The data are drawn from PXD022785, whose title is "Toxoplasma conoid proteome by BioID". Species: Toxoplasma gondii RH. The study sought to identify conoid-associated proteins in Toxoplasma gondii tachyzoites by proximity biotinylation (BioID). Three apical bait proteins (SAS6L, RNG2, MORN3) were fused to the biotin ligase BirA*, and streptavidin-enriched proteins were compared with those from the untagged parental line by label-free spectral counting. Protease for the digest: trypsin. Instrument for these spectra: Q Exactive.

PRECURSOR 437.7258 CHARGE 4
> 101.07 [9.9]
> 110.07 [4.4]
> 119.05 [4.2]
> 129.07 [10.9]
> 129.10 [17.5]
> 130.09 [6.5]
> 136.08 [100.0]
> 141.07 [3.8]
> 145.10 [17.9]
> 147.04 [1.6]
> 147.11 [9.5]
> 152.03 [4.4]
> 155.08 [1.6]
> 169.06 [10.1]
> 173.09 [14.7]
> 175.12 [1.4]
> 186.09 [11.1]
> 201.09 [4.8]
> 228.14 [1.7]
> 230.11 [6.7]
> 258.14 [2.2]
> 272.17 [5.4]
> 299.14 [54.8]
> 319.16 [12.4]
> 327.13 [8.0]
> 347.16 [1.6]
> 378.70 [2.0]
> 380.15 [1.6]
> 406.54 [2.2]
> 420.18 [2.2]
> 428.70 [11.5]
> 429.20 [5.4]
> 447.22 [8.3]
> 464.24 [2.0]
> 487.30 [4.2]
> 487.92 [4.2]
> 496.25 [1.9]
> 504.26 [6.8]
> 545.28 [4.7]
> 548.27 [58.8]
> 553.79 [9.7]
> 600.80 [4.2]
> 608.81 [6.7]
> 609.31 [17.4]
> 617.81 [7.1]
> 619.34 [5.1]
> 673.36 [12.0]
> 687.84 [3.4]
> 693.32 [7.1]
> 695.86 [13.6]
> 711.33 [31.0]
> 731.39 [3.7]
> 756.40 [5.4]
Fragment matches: y1 +K = 147.11; y6 = 619.34; y7 +H = 756.40; y7 2+ = 378.70; y9 2+ +NH = 504.26; y10 2+ +V = 553.79; y11 2+ +Q = 617.81; y13 2+ +GV = 695.86; y13 3+ = 464.24; y14 2+ +A = 731.39; y14 3+ = 487.92; b2 +GQ = 186.09; y1-H2O = 129.10; y1-NH3 = 130.09; y2-NH3 = 258.14; y10-NH3 2+ = 545.28; y11-H2O 2+ = 608.81; y11-NH3 2+ = 609.31; b2-NH3 = 169.06; b6-H2O = 496.25; internal AGV = 228.14; internal TAG = 230.11; Imm-Q = 101.07; Imm-H = 110.07
Top candidate: GQTAGVQVNHHGSSLQK [99%]
Mods: none
Chemical formula: C72H118N26O25
Intensity explained: 30%
Bonds covered: 9 of 16
Source protein: Uncharacterized protein (BN1205_001260, B6KHP1)
Protein positions: 146-162
Taxon: Toxoplasma gondii
Measured neutral mass: 1746.874 Da